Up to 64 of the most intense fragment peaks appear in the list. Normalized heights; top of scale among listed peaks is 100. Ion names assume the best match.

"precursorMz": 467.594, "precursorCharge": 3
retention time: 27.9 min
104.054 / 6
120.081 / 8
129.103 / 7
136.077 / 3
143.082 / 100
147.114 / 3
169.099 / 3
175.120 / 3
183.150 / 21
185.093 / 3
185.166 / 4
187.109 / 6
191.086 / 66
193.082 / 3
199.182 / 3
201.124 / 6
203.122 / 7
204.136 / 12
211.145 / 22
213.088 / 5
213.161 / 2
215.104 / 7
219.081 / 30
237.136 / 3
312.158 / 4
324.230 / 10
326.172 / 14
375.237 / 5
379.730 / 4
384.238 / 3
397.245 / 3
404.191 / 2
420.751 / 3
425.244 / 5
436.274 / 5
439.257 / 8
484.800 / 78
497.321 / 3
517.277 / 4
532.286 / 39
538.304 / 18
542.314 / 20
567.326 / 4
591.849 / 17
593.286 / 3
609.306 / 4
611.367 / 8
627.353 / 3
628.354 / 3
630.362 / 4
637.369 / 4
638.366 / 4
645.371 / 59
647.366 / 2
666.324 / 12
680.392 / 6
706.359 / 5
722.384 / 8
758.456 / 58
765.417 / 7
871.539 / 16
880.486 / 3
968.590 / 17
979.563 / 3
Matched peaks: 147.11 is y(1) +K; 204.14 is y(2) +G; 532.29 is y(5) +GRD; 645.37 is y(6) +I; 758.46 is y(7) +L; 379.73 is y(7) 2+; 871.54 is y(8) +L; 436.27 is y(8) 2+; 968.59 is y(9) +P; 484.80 is y(9) 2+; 542.31 is y(10) 2+ +D; 591.85 is y(11) 2+ +V; 219.08 is b(2) +SM; 129.10 is y(1)-H2O; 187.11 is y(2)-NH3; 191.09 is a(2); 183.15 is int. PL-CO; 185.09 is int. DP-CO; 211.15 is int. PL; 213.09 is int. DP; 215.10 is int. VD; 312.16 is int. VDP; 324.23 is int. PLL; 326.17 is int. DPL; 425.24 is int. VDPL; 439.26 is int. DPLL; 104.05 is Imm-M
Best match: SMVDPLLIGRDGK, 0.99
Mods: none; Formula: C60H105N17O19S; Explained intensity: 67%; Bonds covered: 9 of 12; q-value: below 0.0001; Source protein: Uncharacterized protein (C3Y92_04395, A0A4V0YQJ5); Neutral mass: 1399.760 Da; Order not fixed by the main ion series: S1-M2, G9-D11

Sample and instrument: Experimental condition: material: cells; genotype: wild type; treatment: electron donor: methanol; dose: 20 mM; medium: sulfate basal medium with cobalt and vitamin B12; time: mid-exponential phase. Digest: trypsin. MS/MS on Orbitrap Exploris 480, fragmentation by HCD.